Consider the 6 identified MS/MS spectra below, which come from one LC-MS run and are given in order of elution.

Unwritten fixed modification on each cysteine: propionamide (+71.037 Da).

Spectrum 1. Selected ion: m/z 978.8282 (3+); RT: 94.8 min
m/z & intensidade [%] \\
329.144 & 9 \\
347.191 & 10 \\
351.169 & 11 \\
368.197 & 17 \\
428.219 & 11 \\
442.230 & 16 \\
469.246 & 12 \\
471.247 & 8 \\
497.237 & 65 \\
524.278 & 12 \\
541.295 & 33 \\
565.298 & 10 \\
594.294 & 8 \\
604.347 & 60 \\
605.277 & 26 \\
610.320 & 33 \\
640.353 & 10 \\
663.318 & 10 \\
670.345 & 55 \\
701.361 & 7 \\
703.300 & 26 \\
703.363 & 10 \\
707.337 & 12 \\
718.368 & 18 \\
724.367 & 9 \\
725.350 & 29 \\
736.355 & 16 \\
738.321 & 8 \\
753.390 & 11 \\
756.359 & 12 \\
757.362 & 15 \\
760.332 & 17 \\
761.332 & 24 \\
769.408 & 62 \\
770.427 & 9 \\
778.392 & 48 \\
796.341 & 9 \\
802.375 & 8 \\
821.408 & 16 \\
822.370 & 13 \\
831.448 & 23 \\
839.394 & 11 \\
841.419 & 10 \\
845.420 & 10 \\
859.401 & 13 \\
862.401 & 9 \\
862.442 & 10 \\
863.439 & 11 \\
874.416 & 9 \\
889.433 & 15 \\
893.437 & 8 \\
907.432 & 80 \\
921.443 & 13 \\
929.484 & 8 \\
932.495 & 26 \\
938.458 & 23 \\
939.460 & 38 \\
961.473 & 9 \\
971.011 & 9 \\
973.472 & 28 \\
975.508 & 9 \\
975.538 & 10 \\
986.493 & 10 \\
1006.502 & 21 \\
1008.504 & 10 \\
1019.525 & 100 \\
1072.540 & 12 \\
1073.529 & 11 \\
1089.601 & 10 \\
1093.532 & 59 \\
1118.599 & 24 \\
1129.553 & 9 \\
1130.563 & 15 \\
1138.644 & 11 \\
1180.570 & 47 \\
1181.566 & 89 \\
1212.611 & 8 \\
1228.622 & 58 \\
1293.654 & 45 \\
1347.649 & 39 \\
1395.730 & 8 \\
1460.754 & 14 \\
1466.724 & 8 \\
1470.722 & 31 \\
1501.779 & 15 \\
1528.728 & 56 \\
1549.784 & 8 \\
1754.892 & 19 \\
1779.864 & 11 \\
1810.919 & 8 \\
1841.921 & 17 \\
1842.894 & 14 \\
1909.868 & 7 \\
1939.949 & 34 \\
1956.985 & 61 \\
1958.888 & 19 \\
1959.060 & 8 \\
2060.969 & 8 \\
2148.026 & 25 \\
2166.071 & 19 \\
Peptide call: VAEQLEVGM(+15.99)VGVNEGLISSVECPFGGVK
Conf.: very strong
Mods: oxidation on M9
Monoisotopic mass: 2933.4514 Da
Order taken from the database: V1-Q4, G8-M9, N13-G15, P23-K28
Peak annotations:
- 329.144: AEQ internal
- 428.219: b4
- 442.230: AEQL internal
- 524.278: b5-NH3
- 541.295: b5
- 604.347: y6
- 670.345: b6
- 769.408: b7
- 778.392: y7
- 845.420: y16-NH3^2+
- 889.433: y8-H2O
- 907.432: y8
- 973.472: b9
- 1006.502: y9
- 1072.540: b10
- 1093.532: y10
- 1129.553: b11
- 1180.570: y11
- 1228.622: b12
- 1293.654: y12
- 1528.728: b15
- 1754.892: b17
- 1841.921: b18
- 2148.026: y21-H2O
- 2166.071: y21

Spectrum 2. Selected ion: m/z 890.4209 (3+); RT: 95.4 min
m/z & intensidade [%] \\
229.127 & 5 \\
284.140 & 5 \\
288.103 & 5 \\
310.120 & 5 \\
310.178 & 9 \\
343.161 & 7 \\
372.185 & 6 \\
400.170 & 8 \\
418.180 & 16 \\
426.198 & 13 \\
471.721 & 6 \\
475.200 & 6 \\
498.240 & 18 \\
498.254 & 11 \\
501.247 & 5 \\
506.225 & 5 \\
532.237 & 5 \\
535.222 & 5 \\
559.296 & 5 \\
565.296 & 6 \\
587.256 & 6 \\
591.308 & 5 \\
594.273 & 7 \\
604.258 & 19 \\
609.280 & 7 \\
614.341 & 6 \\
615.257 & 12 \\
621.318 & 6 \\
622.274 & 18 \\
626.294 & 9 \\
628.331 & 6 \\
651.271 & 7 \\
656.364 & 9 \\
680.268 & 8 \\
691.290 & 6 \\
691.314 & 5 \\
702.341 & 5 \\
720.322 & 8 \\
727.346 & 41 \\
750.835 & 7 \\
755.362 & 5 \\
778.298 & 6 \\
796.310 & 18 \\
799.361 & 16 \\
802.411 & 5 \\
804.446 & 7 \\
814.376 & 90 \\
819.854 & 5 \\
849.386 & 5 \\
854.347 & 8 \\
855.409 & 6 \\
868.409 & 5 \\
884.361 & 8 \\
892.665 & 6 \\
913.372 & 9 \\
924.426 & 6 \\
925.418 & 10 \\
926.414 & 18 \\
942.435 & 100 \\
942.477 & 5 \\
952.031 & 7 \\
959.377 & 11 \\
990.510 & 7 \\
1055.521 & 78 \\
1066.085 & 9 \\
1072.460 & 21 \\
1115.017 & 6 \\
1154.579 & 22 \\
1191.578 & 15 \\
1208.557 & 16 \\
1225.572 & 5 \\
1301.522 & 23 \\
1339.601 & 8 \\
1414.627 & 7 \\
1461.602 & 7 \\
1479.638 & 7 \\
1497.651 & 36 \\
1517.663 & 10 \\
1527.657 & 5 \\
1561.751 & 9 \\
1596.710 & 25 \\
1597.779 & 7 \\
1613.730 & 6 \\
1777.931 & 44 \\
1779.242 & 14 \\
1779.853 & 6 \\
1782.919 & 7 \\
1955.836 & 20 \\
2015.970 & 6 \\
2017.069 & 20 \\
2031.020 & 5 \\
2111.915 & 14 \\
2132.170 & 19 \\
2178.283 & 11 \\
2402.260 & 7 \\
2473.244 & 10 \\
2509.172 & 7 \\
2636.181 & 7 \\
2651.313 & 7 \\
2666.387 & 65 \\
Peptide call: SAMGAGFCYINDLTVIQSTQGMYK
Conf.: very strong
Mods: only the fixed ones
Monoisotopic mass: 2668.2335 Da
Order taken from the database: S1-A5, N11-D12, G21-M22, Y23-K24
Peak annotations:
- 310.178: y2
- 343.161: IND internal
- 400.170: b5-H2O
- 418.180: b5
- 471.721: y8^2+
- 475.200: b6
- 498.240: y4
- 506.225: YIND internal
- 594.273: a7
- 604.258: b7-H2O
- 609.280: y5-NH3
- 622.274: b7
- 626.294: y5
- 628.331: y11^2+
- 727.346: y6
- 778.298: b8-H2O
- 796.310: b8
- 814.376: y7
- 924.426: y8-H2O
- 925.418: y8-NH3
- 942.435: y8
- 959.377: b9
- 1055.521: y9
- 1072.460: b10
- 1154.579: y10
- 1301.522: b12
- 1414.627: b13
- 1497.651: b14-H2O
- 1596.710: b15-H2O
- 1597.779: y14

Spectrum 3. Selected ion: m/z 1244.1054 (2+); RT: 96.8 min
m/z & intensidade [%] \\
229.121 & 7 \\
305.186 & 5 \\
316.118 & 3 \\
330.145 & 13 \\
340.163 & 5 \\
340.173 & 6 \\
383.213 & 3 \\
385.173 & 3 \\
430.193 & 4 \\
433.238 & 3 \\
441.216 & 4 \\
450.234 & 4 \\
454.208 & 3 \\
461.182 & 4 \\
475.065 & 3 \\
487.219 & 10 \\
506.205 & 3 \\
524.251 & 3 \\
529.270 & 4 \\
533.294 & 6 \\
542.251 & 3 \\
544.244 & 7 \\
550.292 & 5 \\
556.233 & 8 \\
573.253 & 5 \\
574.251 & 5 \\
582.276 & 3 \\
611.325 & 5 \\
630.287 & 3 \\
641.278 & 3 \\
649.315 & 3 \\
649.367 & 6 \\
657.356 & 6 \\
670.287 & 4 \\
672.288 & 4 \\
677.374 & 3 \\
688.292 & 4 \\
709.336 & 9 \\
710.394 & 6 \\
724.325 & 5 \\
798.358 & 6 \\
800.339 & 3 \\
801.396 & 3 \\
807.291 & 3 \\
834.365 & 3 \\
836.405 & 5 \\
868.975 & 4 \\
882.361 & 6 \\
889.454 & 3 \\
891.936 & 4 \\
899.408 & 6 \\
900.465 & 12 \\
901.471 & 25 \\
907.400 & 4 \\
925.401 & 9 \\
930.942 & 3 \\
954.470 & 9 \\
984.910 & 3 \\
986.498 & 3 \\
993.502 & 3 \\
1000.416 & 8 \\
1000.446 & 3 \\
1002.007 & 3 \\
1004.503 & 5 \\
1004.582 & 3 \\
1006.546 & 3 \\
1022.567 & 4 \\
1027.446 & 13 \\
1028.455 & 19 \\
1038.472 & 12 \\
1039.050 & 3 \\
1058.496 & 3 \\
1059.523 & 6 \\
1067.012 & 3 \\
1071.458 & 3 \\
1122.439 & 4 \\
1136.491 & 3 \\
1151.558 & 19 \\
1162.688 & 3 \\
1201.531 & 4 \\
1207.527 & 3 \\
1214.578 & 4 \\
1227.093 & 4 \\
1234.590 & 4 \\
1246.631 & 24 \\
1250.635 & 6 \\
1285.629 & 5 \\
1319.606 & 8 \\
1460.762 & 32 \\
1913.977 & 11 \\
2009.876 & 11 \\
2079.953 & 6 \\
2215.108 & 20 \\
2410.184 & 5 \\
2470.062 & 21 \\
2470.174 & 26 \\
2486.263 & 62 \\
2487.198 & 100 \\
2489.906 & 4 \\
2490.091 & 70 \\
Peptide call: (-17.03)-QFIDSNPNQPLVILEM(+15.99)ESGASAK
Conf.: very strong
Mods: cyclisation to pyroglutamate on the N-terminus and oxidation on M16
Monoisotopic mass: 2486.1999 Da
Order taken from the database: Q1-I3, P7-Q9, P10-L11, E15-M16, E17-S18, G19-A20, S21-K23
Peak annotations:
- 305.186: y3
- 340.163: PNQ internal
- 430.193: IDSN internal
- 433.238: y5
- 454.208: NPNQ internal
- 487.219: b4
- 556.233: b5-H2O
- 574.251: b5
- 649.315: y7
- 649.367: PNQPLV internal
- 670.287: b6-H2O
- 688.292: b6
- 882.361: b8-NH3
- 891.936: y17-NH3^2+
- 900.465: y17^2+
- 925.401: y9
- 1027.446: b9
- 1038.472: y10
- 1058.496: y20^2+
- 1151.558: y11
- 1250.635: y12
- 1319.606: b12-NH3
- 1460.762: y14
- 1913.977: y18
- 2487.198: precursor

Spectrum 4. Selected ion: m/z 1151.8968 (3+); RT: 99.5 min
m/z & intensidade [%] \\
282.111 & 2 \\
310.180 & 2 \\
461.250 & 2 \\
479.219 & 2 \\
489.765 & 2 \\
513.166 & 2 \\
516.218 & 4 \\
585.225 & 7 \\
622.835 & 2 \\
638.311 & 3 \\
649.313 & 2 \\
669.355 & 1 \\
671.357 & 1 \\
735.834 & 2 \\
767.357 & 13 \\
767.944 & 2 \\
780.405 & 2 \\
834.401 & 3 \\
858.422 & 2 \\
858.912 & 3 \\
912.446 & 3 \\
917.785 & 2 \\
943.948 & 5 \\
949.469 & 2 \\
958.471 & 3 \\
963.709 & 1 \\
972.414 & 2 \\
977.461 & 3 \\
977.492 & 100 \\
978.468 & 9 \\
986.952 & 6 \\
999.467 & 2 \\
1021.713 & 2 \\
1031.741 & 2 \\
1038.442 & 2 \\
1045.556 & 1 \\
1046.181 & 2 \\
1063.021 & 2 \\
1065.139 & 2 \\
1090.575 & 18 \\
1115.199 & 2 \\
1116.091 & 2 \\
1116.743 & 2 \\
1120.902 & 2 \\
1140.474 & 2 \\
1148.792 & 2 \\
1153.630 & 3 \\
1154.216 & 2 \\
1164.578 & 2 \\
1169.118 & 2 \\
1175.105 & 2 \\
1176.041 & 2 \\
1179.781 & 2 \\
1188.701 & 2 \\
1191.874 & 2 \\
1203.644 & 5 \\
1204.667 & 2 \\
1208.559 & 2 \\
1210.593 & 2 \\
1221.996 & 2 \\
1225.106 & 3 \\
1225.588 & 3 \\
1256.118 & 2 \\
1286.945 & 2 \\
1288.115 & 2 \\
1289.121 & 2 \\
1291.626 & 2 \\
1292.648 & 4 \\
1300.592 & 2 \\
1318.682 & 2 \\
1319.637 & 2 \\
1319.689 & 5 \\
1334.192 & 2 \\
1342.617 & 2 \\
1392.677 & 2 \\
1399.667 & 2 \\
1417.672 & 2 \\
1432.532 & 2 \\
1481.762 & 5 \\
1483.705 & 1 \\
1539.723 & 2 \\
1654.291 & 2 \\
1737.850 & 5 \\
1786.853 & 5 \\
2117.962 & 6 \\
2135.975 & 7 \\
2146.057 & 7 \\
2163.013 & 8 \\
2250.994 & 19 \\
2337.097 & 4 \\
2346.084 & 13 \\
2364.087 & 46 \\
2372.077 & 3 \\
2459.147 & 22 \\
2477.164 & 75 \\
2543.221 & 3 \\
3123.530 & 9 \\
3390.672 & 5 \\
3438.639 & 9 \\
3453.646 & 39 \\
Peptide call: LFDFFNSRPNLHVQAQFGTLSDYFDALYK
Conf.: strong
Mods: none
Monoisotopic mass: 3452.6830 Da
Order taken from the database: L1-Q14, G18-S21, D22-L27
Peak annotations:
- 310.180: y2
- 834.401: y14^2+
- 858.422: b14^2+
- 949.469: b16-NH3^2+
- 1210.593: b21^2+
- 1392.677: y12
- 1539.723: y13
- 1654.291: b28^2+

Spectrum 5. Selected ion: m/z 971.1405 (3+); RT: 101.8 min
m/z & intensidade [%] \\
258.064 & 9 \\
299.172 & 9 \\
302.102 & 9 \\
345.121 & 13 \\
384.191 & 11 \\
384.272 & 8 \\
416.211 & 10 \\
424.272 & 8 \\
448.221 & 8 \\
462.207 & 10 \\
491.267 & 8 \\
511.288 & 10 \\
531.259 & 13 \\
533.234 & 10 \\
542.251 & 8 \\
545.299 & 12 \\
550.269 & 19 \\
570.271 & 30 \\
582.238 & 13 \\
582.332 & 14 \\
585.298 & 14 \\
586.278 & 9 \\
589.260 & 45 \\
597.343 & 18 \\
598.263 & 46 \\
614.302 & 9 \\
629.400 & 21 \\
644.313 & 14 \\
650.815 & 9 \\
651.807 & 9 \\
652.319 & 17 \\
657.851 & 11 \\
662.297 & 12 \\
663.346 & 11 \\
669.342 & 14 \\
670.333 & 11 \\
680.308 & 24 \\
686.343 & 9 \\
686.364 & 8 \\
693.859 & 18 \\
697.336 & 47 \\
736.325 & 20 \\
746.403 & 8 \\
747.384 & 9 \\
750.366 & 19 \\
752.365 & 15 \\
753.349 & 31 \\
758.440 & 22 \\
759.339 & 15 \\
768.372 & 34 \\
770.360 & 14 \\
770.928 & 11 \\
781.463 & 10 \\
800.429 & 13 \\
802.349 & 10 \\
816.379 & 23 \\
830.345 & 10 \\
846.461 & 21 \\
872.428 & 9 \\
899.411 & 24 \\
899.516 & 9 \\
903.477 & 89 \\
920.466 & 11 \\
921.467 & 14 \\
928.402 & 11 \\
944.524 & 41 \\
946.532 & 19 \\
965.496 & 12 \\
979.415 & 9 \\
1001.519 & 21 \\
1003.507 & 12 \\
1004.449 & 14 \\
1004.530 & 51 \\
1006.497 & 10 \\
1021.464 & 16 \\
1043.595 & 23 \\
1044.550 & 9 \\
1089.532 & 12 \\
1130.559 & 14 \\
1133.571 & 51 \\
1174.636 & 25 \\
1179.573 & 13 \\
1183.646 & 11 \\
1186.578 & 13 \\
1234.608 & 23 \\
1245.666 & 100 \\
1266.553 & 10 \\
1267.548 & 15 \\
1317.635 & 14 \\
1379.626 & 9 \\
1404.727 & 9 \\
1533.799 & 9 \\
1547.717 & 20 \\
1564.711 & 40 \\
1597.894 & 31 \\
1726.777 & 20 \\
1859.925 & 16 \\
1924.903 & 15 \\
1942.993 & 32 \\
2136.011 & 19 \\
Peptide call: FDPTQFQDCIIQGLTETGTDLEAVAK
Conf.: strong
Mods: only the fixed ones
Monoisotopic mass: 2910.3957 Da
Order taken from the database: F1-Q5, Q7-D8, C9-I10, T19-K26
Peak annotations:
- 299.172: IQG internal
- 589.260: b5
- 693.859: y14-H2O^2+
- 736.325: b6
- 846.461: y8
- 903.477: y9
- 979.415: b8
- 1004.530: y10
- 1133.571: y11
- 1234.608: y12
- 1266.553: b10
- 1379.626: b11
- 1404.727: y14
- 1564.711: b13

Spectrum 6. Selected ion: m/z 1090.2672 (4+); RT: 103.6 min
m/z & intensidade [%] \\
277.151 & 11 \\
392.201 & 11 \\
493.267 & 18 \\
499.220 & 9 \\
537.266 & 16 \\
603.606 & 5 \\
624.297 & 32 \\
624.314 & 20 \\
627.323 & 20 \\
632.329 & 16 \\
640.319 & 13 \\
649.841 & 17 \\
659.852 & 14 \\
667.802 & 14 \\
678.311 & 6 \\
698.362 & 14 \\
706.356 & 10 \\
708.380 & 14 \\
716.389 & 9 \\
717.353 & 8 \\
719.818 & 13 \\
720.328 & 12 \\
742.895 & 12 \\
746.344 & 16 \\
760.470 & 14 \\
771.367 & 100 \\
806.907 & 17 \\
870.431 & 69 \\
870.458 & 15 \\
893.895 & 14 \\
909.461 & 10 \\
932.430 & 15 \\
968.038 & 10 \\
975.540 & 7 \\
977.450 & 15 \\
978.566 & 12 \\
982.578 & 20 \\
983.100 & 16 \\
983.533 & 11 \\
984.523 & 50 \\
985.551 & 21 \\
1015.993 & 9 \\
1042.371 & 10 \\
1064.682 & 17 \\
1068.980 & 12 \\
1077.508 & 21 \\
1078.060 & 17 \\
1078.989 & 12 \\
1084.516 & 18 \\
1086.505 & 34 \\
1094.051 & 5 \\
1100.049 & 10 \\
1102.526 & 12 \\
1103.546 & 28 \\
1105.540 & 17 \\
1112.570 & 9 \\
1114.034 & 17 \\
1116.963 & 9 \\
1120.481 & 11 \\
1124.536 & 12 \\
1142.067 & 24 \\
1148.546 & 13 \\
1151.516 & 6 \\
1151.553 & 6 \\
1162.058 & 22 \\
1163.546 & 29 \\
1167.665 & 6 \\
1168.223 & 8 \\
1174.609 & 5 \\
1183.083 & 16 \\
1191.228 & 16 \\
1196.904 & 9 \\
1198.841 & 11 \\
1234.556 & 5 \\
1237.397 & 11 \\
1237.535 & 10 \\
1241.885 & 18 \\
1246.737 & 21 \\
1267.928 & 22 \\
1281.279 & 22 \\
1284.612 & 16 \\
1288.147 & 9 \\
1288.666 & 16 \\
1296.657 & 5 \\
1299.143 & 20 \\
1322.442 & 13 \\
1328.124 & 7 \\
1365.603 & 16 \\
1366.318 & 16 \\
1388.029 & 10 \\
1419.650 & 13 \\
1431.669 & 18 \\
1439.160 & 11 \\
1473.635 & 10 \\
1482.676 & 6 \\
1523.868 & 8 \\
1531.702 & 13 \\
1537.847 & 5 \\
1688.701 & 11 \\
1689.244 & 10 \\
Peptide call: SIDSNPYDTDKMAAEFIQQFNNQAFSVGQQLVFSFNEK
Conf.: strong
Mods: none
Monoisotopic mass: 4357.0274 Da
Order taken from the database: S1-N5, P6-A13, A14-Q19, N21-S26, G28-Q30, F35-K38
Peak annotations:
- 499.220: b5-H2O
- 537.266: y4
- 624.297: y5
- 640.319: y11-NH3^2+
- 698.362: y12^2+
- 719.818: b13^2+
- 771.367: y6
- 806.907: y14-NH3^2+
- 870.431: y7
- 983.533: y8
- 1068.980: b19-H2O^2+
- 1102.526: y19^2+
- 1151.516: b20^2+
- 1281.279: y33^3+
- 1296.657: y11
- 1473.635: b26-NH3^2+
- 1531.702: b27^2+

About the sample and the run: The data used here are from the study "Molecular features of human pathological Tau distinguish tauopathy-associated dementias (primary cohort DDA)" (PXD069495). Species: Homo sapiens. The sample: material: cerebral cortex; clinical group: Alzheimer disease; extract: sarkosyl-insoluble fraction. Protease used: trypsin. Source instrument: timsTOF Pro.